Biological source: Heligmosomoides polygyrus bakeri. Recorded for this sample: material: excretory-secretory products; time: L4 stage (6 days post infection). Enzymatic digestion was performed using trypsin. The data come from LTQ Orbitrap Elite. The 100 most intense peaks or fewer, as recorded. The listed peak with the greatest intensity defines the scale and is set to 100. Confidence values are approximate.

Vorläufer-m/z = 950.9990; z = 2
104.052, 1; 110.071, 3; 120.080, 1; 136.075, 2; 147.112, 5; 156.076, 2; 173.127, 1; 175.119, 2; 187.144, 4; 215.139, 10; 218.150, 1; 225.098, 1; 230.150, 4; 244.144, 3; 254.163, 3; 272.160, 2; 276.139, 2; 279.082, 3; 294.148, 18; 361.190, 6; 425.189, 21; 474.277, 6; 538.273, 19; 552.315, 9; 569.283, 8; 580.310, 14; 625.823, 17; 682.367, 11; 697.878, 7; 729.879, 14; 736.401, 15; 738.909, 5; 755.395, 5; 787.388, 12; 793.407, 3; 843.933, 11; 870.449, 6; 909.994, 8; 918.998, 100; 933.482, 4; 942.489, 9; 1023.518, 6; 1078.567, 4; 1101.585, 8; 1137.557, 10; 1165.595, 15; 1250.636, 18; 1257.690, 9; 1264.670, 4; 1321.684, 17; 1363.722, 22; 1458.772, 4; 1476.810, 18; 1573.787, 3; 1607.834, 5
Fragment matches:
147.112,y1
294.148,y2
425.189,y3
538.273,y4
1078.567,y9
1165.595,y10
1264.670,y11
1321.684,y12
729.879,y13++
1573.787,y14
787.388,y14++
843.933,y15++
215.139,b2
580.310,b5
736.401,b7
1023.518,b10
1137.557,b11
569.283,b11++
1250.636,b12
625.823,b12++
1363.722,b13
682.367,b13++
1476.810,b14
738.909,b14++
1607.834,b15
230.150,y2-CH4SO
276.139,y2-H2O
361.190,y3-CH4SO
474.277,y4-CH4SO
1257.690,y12-CH4SO
697.878,y13-CH4SO++
755.395,y14-CH4SO++
187.144,a2
552.315,a5
918.998,p-CH4SO++
942.489,p-NH3++
279.082,int. MM(ox)
104.052,immonium M
110.071,immonium H
Hits: {"TLIDHGVSAENIILMM(ox)K": "99%"}
Precursor error: +1.9 ppm
Bonds covered: 14 of 16
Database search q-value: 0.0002
Order not shown by the fragments: T1-L2, A9-E10